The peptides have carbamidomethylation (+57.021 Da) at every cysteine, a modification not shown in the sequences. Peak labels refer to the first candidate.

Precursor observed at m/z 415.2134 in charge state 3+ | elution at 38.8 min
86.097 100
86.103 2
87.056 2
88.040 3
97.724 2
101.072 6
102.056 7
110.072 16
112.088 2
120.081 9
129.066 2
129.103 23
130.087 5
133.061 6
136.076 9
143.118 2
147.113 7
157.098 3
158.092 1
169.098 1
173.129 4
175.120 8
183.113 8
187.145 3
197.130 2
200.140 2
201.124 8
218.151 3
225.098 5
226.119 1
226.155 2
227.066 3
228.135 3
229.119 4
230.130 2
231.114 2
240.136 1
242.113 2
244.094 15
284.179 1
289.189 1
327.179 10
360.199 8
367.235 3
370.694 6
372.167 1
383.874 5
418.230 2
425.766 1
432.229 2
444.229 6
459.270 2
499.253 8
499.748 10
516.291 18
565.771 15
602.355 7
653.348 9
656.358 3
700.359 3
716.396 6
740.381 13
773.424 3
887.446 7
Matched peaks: imm(L/I) at 86.10; imm(N) at 87.06; imm(D) at 88.04; imm(Q) at 101.07; imm(H) at 110.07; imm(R-NH3) at 112.09; imm(F) at 120.08; int GV-CO at 129.10; int GV at 157.10; y1-NH3 at 158.09; y1 at 175.12; a2 at 201.12; int SH at 225.10; int GVA at 228.14; b2 at 229.12; int DQ at 244.09; y6(2+) at 327.18; y3 at 360.20; y7(2+) at 370.69; int FSH at 372.17; y8(2+) at 444.23; y4 at 459.27; y9-NH3(2+) at 499.75; y5 at 516.29; y10(2+) at 565.77; y6 at 653.35; y7 at 740.38; y8 at 887.45
Likeliest peptide: IDQFSHGVANR (very strong, 99%)
Modified residues: none
Molecular formula: C53H82N18O17
Monoisotopic mass: 1242.6105 Da
Precursor error: +6.3 ppm
Matched intensity: 72%
Order not fixed by the main ion series: A9-N10

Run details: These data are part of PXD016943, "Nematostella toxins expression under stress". Sample: Nematostella vectensis. The sample: material: whole polyps (3 females pooled); strain: North Carolina population; treatment: control (20 °C, normal conditions). The peptides result from digestion with trypsin. Acquisition details: instrument Q Exactive, fragmentation HCD.